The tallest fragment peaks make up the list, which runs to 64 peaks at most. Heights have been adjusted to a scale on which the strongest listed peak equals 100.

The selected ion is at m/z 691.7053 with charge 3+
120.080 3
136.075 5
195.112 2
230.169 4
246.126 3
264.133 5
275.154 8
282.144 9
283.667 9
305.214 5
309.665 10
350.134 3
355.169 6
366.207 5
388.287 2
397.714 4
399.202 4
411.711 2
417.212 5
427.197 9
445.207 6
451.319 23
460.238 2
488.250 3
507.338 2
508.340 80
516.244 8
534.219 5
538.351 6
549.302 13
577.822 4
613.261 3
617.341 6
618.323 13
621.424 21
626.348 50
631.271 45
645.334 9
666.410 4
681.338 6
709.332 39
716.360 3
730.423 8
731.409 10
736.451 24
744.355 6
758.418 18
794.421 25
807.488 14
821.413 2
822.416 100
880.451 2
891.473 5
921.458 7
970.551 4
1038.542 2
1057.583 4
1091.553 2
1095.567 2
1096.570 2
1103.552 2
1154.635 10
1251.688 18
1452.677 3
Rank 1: (+304.21)-PM(+15.99)C(+57.02)IPPSYADLGK(+304.21)
P(correct): 0.95
PTMs: a TMTpro tag on the N-terminus, oxidation on M2, carbamidomethylation on C3 and a TMTpro tag on K13
Molecular formula: C80[13C]14H151N17[15N]4O26S2
Precursor error: +0.4 ppm
Matched intensity: 78%
Cleavages seen: 11 of 12
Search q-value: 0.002
From protein: Non-selective voltage-gated ion channel VDAC2 (VDAC2, P45880)
Location: 11-23
Assigned peaks: 822.416 (b_4); 508.340 (y_2); 626.348 (y_9++); 631.271 (PPSYAD internal); 709.332 (b_3); 794.421 (a_4); 736.451 (y_4); 451.319 (y_1); 621.424 (y_3); 758.418 (b_4-CH4SO); 1251.688 (y_9); 807.488 (y_5); 549.302 (b_2); 1154.635 (y_8); 282.144 (PPS internal); 645.334 (b_3-CH4SO); 516.244 (PPSYA internal); 681.338 (a_3); 617.341 (y_9-H2O++); 445.207 (PPSY internal); 305.214 (intact tag); 264.133 (PPS-H2O internal); 136.075 (imm Y); 534.219 (PSYAD internal); 1057.583 (y_7); 577.822 (y_8++); 970.551 (y_6); 1452.677 (b_10); 350.134 (YAD internal); 1103.552 (b_7); 195.112 (PP internal)

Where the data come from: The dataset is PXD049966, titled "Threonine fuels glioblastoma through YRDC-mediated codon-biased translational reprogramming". Source species: Homo sapiens. Sample conditions: strain: GSC456; material: glioblastoma stem cells; health: glioblastoma; fraction: 04. Protease for the digest: trypsin. Setup: Orbitrap Fusion Lumos, HCD.